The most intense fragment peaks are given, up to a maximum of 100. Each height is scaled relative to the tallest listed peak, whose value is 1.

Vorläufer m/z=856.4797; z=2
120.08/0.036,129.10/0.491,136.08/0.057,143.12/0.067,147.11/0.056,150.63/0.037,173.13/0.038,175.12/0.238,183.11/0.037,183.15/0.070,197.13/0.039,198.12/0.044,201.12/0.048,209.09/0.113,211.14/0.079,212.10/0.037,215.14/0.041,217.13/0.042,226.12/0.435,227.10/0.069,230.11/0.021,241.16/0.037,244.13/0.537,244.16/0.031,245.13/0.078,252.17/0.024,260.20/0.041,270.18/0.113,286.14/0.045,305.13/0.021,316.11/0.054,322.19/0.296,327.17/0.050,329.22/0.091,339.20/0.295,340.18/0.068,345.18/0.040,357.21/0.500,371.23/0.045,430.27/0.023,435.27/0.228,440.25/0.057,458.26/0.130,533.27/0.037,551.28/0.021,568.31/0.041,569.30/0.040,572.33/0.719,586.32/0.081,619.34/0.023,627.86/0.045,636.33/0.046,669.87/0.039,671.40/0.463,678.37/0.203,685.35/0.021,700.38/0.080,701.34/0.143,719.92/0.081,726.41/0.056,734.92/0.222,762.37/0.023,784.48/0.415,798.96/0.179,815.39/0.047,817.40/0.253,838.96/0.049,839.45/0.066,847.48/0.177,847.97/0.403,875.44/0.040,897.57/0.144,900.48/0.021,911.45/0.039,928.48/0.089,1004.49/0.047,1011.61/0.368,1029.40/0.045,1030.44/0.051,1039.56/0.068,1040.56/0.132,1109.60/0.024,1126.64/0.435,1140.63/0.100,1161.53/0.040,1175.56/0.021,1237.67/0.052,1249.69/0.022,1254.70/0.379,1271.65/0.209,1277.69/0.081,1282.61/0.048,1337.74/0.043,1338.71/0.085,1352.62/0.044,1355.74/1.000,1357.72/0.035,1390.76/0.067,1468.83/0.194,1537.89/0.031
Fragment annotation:
175.12: y1 +R
322.19: y2 +F
435.27: y3 +I
572.33: y4 +H
671.40: y5 +V
784.48: y6 +L
897.57: y7 +I
1011.61: y8 +N
1126.64: y9 +D
1254.70: y10 +Q
627.86: y10++
1355.74: y11 +T
678.37: y11++
1468.83: y12 +I
734.92: y12++
798.96: y13++ +K
244.13: b2 +DK
357.21: b3 +I
458.26: b4 +T
586.32: b5 +Q
701.34: b6 +D
815.39: b7 +N
928.48: b8 +I
1140.63: b10 +LV
1277.69: b11 +H
1390.76: b12 +I
1109.60: y9-NH3
1237.67: y10-NH3
619.34: y10-NH3++
1337.74: y11-H2O
1338.71: y11-NH3
669.87: y11-NH3++
726.41: y12-NH3++
226.12: b2-H2O
227.10: b2-NH3
339.20: b3-H2O
340.18: b3-NH3
440.25: b4-H2O
568.31: b5-H2O
569.30: b5-NH3
911.45: b8-NH3
329.22: a3
430.27: a4
900.48: a8
1249.69: a11
847.48: prec-H2O++
847.97: prec-NH3++
197.13: internal IT-H2O
212.10: internal TQ-H2O
215.14: internal IT
230.11: internal TQ
120.08: F immonium
Ranked matches:
* DKITQDNILVHIFR 0.99
Modifications: none
Error: +1.8 ppm
Cleavages seen: 13 of 13
Order taken from the database: none

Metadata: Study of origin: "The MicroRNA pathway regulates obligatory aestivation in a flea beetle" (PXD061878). Organism of origin: Psylliodes chrysocephalus. Sample conditions: material: whole body, adult females (pool of 4). Enzymatic digestion was performed using trypsin. Data were collected with HCD fragmentation on Q Exactive.